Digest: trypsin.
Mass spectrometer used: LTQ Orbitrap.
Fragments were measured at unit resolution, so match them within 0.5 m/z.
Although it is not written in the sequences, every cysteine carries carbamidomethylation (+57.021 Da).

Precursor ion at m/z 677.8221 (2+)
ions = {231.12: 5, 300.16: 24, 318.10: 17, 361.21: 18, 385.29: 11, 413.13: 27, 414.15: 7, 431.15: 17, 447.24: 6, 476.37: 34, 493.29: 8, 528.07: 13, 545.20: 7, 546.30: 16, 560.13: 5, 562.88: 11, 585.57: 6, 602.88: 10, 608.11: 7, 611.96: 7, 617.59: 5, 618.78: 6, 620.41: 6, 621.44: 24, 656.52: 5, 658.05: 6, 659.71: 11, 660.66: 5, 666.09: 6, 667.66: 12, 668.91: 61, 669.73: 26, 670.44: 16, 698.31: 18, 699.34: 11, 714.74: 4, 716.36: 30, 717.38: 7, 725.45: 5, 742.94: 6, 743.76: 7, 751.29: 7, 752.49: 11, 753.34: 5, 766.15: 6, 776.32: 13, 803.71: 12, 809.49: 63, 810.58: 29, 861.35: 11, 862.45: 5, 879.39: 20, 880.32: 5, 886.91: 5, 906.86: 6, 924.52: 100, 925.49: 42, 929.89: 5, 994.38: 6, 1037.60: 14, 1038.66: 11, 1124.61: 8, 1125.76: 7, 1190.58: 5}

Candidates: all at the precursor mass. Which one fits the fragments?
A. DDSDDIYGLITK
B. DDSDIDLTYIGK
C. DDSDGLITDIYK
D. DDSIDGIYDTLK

Answer: D
Per candidate, the matched b and y ions number 8 for A, 9 for B, 9 for C and 17 for D.

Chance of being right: 0.99
Marked peaks:
mz,ion
231.12,b2
300.16,b3-H2O
318.10,b3
361.21,y3
413.13,b4-H2O
431.15,b4
476.37,y4
546.30,b5
562.88,y10^2+
620.41,y11^2+
621.44,y5-H2O
668.91,precursor-H2O^2+
698.31,b7-H2O
699.34,b7-H2O 13C
716.36,b7
717.38,b7 13C
752.49,y6
753.34,y6 13C
809.49,y7
810.58,y7 13C
861.35,b8-H2O
862.45,b8-H2O 13C
879.39,b8
880.32,b8 13C
924.52,y8
925.49,y8 13C
994.38,b9
1037.60,y9
1038.66,y9 13C
1124.61,y10
1125.76,y10 13C
1190.58,b11-H2O